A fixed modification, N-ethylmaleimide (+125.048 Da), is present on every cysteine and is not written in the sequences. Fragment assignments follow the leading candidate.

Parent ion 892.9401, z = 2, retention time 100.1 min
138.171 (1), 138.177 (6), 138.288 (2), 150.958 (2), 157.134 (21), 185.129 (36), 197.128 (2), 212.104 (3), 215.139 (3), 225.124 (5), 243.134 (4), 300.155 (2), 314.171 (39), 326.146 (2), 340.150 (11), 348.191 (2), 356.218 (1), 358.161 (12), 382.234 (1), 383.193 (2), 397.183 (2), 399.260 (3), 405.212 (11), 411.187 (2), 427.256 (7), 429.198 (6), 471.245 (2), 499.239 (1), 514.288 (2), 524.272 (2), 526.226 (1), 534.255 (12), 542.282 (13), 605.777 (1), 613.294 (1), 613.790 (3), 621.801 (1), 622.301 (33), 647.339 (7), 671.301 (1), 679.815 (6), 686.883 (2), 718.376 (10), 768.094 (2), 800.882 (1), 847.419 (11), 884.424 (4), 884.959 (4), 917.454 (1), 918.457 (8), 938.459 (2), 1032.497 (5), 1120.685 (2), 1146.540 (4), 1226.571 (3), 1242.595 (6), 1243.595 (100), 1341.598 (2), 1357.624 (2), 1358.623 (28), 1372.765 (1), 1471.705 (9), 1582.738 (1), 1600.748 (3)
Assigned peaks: 348.191 [y2]; 405.212 [y3]; 534.255 [y4]; 647.339 [y5]; 718.376 [y6]; 847.419 [y7]; 918.457 [y8]; 1032.497 [y9]; 1146.540 [y10]; 1243.595 [y11]; 622.301 [y11^2]; 1358.623 [y12]; 679.815 [y12^2]; 1471.705 [y13]; 800.882 [y14^2]; 185.129 [b2]; 314.171 [b3]; 427.256 [b4]; 542.282 [b5]; 938.459 [b9]; 1600.748 [b15]; 1226.571 [y11-NH3]; 613.294 [y11-H2O^2]; 613.790 [y11-NH3^2]; 1341.598 [y12-NH3]; 671.301 [y12-NH3^2]; 524.272 [b5-H2O]; 1582.738 [b15-H2O]; 157.134 [a2]; 399.260 [a4]; 514.288 [a5]; 884.424 [prec-NH3^2]; 212.104 [int PN]; 215.139 [int LE-CO]; 225.124 [int LE-H2O]; 243.134 [int LE]; 300.155 [int IEG]; 326.146 [int PNN]; 340.150 [int ELD-H2O]; 356.218 [int LEL]; 358.161 [int ELD]; 397.183 [int PNNA]; 471.245 [int LELD]; 526.226 [int PNNAE]
Candidates, best first:
* ALELDPNNAEAIEGYR(+10.01), firm
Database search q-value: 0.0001
Protein: Stress-induced-phosphoprotein 1 (Stip1, Q9VPN5)
Measured neutral mass: 1783.866 Da
Stretches of unproven order: A1-L2

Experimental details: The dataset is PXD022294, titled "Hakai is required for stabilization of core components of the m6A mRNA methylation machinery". Sampled organism(s): Drosophila melanogaster. Recorded for this sample: strain: S2R+; material: cells; silac mix: Hakai knockdown (heavy) vs lacZ control knockdown (light), forward. Proteins were subjected to digestion with trypsin. Acquisition details: instrument Q Exactive Plus, fragmentation HCD.